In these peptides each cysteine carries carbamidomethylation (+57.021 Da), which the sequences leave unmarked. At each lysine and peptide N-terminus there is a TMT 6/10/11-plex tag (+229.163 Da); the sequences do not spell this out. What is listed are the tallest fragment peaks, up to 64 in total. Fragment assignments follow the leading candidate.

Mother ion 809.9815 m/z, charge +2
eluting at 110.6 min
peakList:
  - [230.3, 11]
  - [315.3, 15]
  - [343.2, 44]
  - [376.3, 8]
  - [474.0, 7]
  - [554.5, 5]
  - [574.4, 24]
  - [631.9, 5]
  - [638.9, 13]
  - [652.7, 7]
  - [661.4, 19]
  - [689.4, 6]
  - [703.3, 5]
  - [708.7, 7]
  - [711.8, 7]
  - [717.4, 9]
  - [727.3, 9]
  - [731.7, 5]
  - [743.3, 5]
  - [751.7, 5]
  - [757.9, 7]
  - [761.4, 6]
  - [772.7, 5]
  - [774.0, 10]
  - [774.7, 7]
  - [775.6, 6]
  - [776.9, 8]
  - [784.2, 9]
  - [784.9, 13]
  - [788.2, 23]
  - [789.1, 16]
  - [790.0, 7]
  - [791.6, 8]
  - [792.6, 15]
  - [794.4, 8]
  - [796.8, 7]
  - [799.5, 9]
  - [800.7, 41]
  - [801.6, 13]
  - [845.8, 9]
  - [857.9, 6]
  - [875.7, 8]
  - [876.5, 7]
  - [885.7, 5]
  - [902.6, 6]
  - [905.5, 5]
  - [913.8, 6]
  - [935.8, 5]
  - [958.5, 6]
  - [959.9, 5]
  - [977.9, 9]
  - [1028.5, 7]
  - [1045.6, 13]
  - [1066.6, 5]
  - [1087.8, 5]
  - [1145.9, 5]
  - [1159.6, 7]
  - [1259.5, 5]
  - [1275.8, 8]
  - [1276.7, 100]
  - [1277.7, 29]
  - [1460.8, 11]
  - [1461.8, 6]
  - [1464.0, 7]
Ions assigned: {"376.3": "y1", "574.4": "y3", "661.4": "y4", "902.6": "y6", "1276.7": "y9", "638.9": "y9++", "343.2": "b1", "554.5": "b3", "717.4": "b4", "958.5": "b6", "1045.6": "b7", "315.3": "a1", "689.4": "a4", "800.7": "precursor-H2O++", "1277.7": "y9 isotope"}
Leading candidate: IPNYQLSPTK
P(correct): 99%
Lower-ranked matches: n/a
Modified residues: only the fixed ones
Molecular formula: C69[13C]8H125N15[15N]2O20
Precursor error: -0.7 ppm
Explained intensity: 47%
Cleavages seen: 6 of 9
From protein: Nibrin (NBN, O60934)
Position in protein: 426-435
Order not fixed by the main ion series: P2-N3, Q5-L6, P8-T9

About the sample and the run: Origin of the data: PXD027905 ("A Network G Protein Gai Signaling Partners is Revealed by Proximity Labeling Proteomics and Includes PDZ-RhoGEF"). Sample: Homo sapiens. The proteins had been digested by trypsin. Setup: Orbitrap Fusion, CID. Fragment m/z values are accurate only to about 0.5.